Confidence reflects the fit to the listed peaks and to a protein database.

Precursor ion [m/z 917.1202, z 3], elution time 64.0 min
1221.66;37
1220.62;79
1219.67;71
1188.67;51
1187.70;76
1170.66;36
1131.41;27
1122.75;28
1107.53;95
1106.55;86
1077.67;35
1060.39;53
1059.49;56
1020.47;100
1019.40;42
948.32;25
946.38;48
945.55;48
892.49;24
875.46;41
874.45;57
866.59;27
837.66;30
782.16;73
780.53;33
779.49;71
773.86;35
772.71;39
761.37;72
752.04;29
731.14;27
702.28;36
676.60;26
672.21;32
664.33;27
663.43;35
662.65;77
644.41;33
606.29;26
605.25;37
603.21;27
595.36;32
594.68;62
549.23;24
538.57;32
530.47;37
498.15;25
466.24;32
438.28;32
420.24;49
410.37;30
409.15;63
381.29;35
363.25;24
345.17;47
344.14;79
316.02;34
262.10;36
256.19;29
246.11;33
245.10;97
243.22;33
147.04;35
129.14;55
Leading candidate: VDGHPVGVIANQPM[Oxidation]VLSGAIDNEASDK
Assignment confidence: firm, 99%
Next best: none in contention
Monoisotopic mass: 2748.3389 Da
Matched intensity: 36%
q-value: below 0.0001
Order not shown by the fragments: V1-H4, G7-V8, P13-V15, G18-N22, A24-S25
Fragment annotation: y11 1106.55, b12 1187.70, y15++ 782.16, b8 761.37, y12 1219.67, b4 409.15, b9 874.45, b11 1059.49, y1-H2O 129.14, b12 M+1 1188.67, y4 420.24, b10 945.55, y10 1019.40, b9 M+1 875.46, b6 605.25, b11++ 530.47, y2 262.10, y1 147.04, y22++ 1122.75, y5 549.23

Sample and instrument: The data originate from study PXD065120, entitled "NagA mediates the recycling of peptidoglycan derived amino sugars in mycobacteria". Organism: Mycolicibacterium smegmatis. Sample conditions: material: whole cells; medium: Middlebrook 7H9; time: mid-exponential phase (OD600 0.8); genotype: wild type. The digesting enzyme was trypsin. The spectra were recorded on Orbitrap Fusion. Fragment m/z values are accurate only to about 0.5.